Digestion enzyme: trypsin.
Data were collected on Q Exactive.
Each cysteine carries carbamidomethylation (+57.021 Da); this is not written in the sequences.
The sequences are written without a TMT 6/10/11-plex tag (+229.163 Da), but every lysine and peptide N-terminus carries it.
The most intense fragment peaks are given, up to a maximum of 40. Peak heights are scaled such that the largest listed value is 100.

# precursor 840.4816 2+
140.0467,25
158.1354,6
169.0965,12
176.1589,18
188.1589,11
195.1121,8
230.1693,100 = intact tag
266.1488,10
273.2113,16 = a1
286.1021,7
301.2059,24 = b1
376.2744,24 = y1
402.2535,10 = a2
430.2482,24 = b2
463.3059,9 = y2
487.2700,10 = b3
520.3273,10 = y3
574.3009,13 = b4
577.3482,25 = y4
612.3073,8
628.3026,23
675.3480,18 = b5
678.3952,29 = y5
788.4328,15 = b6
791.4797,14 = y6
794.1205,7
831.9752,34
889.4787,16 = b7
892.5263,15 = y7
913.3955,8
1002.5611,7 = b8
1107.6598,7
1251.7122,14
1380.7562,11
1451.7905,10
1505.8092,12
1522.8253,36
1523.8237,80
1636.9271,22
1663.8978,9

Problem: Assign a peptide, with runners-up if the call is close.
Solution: AEGSTLTLTGGSK [near certain]

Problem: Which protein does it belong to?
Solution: Vesicle-fusing ATPase (NEMVEDRAFT_v1g171134, A7SJ74), residues 187 to 199.

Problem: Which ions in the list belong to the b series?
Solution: b1, b2, b3, b4, b5, b6, b7 and b8.

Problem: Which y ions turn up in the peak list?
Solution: y1, y2, y3, y4, y5, y6 and y7.